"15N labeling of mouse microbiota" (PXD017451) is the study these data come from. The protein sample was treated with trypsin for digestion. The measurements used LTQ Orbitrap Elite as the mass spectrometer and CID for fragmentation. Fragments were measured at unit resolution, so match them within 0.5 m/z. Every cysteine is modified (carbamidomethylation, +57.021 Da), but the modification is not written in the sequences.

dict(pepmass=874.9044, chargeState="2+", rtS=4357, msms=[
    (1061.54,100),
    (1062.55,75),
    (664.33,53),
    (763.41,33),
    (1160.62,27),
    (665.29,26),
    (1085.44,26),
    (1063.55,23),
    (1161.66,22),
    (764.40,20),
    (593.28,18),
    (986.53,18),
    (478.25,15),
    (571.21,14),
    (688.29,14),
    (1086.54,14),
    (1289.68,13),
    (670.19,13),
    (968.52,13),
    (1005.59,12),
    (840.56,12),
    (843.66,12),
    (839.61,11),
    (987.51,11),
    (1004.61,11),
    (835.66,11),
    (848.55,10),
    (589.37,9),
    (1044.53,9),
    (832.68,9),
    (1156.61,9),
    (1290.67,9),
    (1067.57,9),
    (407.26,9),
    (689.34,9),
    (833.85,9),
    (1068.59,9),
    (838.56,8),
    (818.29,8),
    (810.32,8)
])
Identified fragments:
407.26 → y3
478.25 → y4
571.21 → b6-H2O
589.37 → b6
593.28 → y5
664.33 → y6
665.29 → y6 M+1
670.19 → b7-H2O
688.29 → b7
763.41 → y7
764.40 → y7 M+1
968.52 → b10-H2O
986.53 → b10 or y9-H2O
1004.61 → y9
1044.53 → y10-NH3
1061.54 → y10
1062.55 → y10 M+1
1067.57 → b11-H2O
1085.44 → b11
1086.54 → b11 M+1
1156.61 → b12
1160.62 → y11
1161.66 → y11 M+1
1289.68 → y12
1290.67 → y12 M+1
Best match: SAGDEEVGQLVADAMEK [confident, 99%]
PTMs: none
Calculated monoisotopic mass: 1747.7934 Da
Error: +0.5 ppm
Intensity explained: 78%
Measured neutral mass: 1747.794 Da
Termini: one end was not made by the enzyme
Residues the ladder does not order: S1-E5, Q9-L10, M15-K17